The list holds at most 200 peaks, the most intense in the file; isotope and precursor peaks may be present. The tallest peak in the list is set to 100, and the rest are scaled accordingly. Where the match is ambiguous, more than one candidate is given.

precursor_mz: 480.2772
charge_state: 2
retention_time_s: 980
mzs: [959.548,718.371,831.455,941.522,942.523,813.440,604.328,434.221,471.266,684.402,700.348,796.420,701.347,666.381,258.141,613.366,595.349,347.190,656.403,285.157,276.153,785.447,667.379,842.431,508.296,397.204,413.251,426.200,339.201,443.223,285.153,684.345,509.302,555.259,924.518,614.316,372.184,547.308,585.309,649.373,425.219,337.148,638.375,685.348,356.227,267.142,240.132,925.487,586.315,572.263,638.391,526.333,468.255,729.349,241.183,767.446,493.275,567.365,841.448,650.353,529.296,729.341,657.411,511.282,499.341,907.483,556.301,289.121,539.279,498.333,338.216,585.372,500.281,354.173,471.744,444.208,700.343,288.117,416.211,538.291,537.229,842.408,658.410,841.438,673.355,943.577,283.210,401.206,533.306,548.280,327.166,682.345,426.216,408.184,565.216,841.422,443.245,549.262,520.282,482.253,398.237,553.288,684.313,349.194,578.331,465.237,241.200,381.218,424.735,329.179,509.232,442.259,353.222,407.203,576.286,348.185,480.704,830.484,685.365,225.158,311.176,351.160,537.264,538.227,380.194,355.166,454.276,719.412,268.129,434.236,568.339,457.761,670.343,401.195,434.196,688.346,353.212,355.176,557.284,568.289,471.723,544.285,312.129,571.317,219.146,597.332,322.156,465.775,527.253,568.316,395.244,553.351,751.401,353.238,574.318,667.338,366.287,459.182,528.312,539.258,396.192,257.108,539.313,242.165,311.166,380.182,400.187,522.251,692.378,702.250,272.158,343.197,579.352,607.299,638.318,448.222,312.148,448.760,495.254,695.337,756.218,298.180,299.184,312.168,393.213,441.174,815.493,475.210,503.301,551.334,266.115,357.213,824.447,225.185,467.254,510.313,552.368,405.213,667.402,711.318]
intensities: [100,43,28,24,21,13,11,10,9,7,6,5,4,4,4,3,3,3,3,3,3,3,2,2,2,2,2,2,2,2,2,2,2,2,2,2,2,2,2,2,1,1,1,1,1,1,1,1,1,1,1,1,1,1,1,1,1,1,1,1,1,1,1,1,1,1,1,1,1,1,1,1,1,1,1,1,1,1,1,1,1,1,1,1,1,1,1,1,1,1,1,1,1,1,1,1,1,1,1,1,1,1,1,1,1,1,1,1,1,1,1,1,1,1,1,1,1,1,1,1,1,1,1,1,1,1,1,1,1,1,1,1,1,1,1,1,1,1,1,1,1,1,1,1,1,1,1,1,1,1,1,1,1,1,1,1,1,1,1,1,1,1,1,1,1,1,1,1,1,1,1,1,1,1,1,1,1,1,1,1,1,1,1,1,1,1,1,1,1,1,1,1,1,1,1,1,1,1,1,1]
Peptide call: KLNGLSAEK, 0.99
Modified residues: none
Explained intensity: 63%
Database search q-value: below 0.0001
Taxon: Caulobacter vibrioides
Precursor neutral mass: 958.540 Da
Specificity: one end was not made by the enzyme
Ion assignments: 276.15 = y2 | 347.19 = y3 | 434.22 = y4 | 547.31 = y5 | 604.33 = y6 | 718.37 = y7 | 831.46 = y8 | 356.23 = b3 | 413.25 = b4 | 526.33 = b5 | 613.37 = b6 | 684.40 = b7 | 813.44 = b8 | 258.14 = y2-H2O | 329.18 = y3-H2O | 416.21 = y4-H2O | 529.30 = y5-H2O | 225.16 = b2-NH3 | 338.22 = b3-H2O | 339.20 = b3-NH3 | 395.24 = b4-H2O | 595.35 = b6-H2O | 298.18 = b6-H2O^2 | 666.38 = b7-H2O | 796.42 = b8-NH3 | 585.37 = a6 | 656.40 = a7 | 785.45 = a8 | 471.27 = precursor-H2O^2 | 959.55 = precursor | 272.16 = LSA internal | 285.15 = LNG internal | 288.12 = SAE internal | 372.18 = NGLS internal | 398.24 = LNGL internal | 657.41 = a7 M+1 | 658.41 = a7 M+2 | 667.38 = b7-H2O M+1

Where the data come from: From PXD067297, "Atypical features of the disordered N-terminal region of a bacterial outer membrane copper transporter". Taxon: Caulobacter vibrioides NA1000. Conditions of this sample: strain: NA1000; medium: PYE. Digestion enzyme: trypsin. Acquisition was done on timsTOF Pro.